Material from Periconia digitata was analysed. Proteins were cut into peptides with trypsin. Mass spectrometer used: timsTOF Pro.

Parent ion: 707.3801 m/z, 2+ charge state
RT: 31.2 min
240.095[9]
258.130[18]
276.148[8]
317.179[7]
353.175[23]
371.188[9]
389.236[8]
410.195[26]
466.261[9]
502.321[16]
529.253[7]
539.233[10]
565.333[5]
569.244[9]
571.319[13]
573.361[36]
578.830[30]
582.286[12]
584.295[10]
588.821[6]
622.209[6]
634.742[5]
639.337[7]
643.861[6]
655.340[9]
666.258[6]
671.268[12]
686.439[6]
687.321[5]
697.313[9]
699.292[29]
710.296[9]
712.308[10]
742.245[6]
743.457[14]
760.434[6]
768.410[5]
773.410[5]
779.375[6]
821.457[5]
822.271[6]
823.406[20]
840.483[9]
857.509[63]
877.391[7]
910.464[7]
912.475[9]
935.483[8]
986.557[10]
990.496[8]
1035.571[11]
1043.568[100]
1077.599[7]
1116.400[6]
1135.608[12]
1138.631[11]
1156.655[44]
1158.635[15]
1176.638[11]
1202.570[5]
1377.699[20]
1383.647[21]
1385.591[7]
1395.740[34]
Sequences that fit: {"EQLGENGLALLEK": "99%"}
PTMs: none; Chemical formula: C61H104N16O22; Theoretical neutral mass: 1412.7511 Da; Error: -3.9 ppm; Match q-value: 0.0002; Organism: Periconia digitata; Precursor neutral mass: 1412.746 Da
Identified fragments: b2-H2O = 240.095 | b3-H2O = 353.175 | b3 = 371.188 | y3 = 389.236 | y4 = 502.321 | y5 = 573.361 | y11(2+) = 578.830 | y6 = 686.439 | y7 = 743.457 | b8-H2O = 823.406 | y8-NH3 = 840.483 | y8 = 857.509 | y9 = 986.557 | y10 = 1043.568 | b11 = 1138.631 | y11 = 1156.655